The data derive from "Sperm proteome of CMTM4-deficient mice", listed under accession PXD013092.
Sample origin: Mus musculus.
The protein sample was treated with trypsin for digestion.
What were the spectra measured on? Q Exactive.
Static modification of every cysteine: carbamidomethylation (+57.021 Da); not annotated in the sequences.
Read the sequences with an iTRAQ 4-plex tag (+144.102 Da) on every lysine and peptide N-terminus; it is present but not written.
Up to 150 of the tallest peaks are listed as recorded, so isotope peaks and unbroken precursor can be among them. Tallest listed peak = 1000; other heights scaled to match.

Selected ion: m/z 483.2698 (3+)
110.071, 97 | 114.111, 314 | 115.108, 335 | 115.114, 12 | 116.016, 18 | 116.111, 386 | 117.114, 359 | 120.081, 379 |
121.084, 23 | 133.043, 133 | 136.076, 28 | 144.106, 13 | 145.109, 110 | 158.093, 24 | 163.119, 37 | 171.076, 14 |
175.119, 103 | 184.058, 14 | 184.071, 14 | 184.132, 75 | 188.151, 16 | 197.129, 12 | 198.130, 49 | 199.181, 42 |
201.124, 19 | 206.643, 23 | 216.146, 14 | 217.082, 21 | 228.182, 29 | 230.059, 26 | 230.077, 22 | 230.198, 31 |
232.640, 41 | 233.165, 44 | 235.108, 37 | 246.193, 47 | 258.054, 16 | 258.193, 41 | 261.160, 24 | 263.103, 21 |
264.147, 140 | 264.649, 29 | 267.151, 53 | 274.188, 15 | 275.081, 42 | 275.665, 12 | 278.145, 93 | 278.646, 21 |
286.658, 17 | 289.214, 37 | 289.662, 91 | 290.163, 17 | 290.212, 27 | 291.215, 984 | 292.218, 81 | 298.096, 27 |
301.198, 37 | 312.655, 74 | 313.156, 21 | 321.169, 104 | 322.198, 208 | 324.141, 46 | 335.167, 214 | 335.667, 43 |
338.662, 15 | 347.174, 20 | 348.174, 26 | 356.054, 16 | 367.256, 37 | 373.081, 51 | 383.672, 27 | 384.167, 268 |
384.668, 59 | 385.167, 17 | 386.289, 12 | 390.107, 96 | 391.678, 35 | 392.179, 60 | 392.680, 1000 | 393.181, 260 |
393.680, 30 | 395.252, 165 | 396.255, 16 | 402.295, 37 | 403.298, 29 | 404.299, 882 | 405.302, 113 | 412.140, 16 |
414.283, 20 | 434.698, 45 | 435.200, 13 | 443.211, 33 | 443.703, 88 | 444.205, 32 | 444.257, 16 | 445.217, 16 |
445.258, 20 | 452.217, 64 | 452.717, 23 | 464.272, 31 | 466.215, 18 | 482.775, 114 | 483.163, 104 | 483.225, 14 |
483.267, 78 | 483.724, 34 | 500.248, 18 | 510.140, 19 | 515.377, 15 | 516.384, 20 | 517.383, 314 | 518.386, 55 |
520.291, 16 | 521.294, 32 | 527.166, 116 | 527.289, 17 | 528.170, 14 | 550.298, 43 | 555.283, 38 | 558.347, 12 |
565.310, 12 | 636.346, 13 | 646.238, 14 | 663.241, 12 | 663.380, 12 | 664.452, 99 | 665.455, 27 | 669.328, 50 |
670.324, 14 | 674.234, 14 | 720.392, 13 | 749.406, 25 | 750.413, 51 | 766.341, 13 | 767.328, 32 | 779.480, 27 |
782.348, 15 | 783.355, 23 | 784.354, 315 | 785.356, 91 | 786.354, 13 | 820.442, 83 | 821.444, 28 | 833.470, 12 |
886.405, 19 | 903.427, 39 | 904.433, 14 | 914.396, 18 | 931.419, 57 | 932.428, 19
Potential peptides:
#1 IHCNDFLIK, 0.99
Modified residues: only the fixed ones
Molecular formula: C60[13C]6H106N16[15N]2O16S
Calculated mass: 1446.7897 Da
Explained intensity: 73%
Backbone bonds with an ion: 8 of 8
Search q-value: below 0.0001
Taxon: Mus musculus
Precursor neutral mass: 1446.788 Da
Residues whose order the peaks leave open: none
Peak assignments: imm H = 110.071; tag reporter = 114.111; tag reporter = 115.108; tag reporter = 115.114; tag reporter = 116.111; tag reporter = 117.114; imm F = 120.081; imm F iso1 = 121.084; imm C(cam) = 133.043; tag ion = 145.109; b2++ = 198.130; internal-ND = 230.077; a1+ = 230.198; internal-FL-CO = 233.165; internal-DF-CO = 235.108; b1+ = 258.193; internal-FL = 261.160; internal-DF = 263.103; y1-NH3+ = 274.188; internal-CN = 275.081; b3++ = 278.145; b3++ iso1 = 278.646; y1+ = 291.215; y1+ iso1 = 292.218; internal-HC = 298.096; b4++ = 335.167; b4++ iso1 = 335.667; a2+ = 367.256; b5-H2O++ = 383.672; b5-NH3++ = 384.167; b5-NH3++ iso1 = 384.668; b5-NH3++ iso2 = 385.167; y2-H2O+ = 386.289; internal-CND = 390.107; b5++ = 392.680; b5++ iso1 = 393.181; b5++ iso2 = 393.680; b2+ = 395.252; b2+ iso1 = 396.255; y2+ = 404.299; y2+ iso1 = 405.302; internal-HCN = 412.140; b6++ = 466.215; p+++ = 483.267; y3+ = 517.383; y3+ iso1 = 518.386; internal-HCND = 527.166; internal-HCND iso1 = 528.170; b3+ = 555.283; y4+ = 664.452; y4+ iso1 = 665.455; b4+ = 669.328; b5-H2O+ = 766.341; b5-NH3+ = 767.328; y5+ = 779.480; b5+ = 784.354; b5+ iso1 = 785.356; b5+ iso2 = 786.354; a6+ = 903.427; a6+ iso1 = 904.433; b6-NH3+ = 914.396; b6+ = 931.419; b6+ iso1 = 932.428